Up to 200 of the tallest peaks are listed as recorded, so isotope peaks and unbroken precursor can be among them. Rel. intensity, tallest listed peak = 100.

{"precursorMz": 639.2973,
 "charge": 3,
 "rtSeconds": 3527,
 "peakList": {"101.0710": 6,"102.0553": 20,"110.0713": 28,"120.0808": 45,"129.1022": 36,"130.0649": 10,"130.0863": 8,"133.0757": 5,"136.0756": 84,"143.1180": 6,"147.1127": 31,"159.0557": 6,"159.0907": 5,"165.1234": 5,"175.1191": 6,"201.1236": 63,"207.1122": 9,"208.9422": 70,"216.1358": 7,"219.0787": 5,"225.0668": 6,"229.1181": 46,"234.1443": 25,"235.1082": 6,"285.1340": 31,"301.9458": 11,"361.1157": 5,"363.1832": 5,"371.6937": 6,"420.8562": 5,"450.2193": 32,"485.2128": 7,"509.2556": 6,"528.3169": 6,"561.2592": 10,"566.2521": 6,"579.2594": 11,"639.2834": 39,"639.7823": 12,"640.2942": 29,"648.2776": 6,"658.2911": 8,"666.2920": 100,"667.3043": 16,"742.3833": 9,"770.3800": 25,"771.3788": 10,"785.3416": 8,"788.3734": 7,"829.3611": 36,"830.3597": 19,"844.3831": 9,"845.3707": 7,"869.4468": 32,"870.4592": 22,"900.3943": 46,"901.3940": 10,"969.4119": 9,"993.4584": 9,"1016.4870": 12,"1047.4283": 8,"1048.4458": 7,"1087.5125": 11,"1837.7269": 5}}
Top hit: VEAYHGLVM[+15.9949]AYSESESK 0.99
PTMs: oxidation on M9 | Calculated mass: 1914.8669 Da | Mass error: +1.6 ppm | Intensity explained: 63% | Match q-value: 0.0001 | Measured neutral mass: 1914.870 Da
Labelled peaks:
147.1127: y1
234.1443: y2
363.1832: y3
450.2193: y4
579.2594: y5
666.2920: y6
829.3611: y7
900.3943: y8
1047.4283: y9
844.3831: y15(2+)
229.1181: b2
770.3800: b7
869.4468: b8
1016.4870: b9
1087.5125: b10
129.1022: y1-18
130.0863: y1-17
216.1358: y2-18
648.2776: y6-18
201.1236: a2
742.3833: a7
207.1122: int AY-28
219.0787: int M[+15.9949]A
235.1082: int AY
102.0553: immonium E
110.0713: immonium H
136.0756: immonium Y
771.3788: b7 M+1
830.3597: y7 M+1
901.3940: y8 M+1

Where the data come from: The sample was prepared from Arabidopsis thaliana. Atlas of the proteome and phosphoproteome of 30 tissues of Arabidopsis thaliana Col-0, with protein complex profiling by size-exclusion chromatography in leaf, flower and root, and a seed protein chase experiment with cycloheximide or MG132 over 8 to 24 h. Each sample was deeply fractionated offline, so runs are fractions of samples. Proteolytic enzyme: trypsin. Measured on Q Exactive HF (HCD).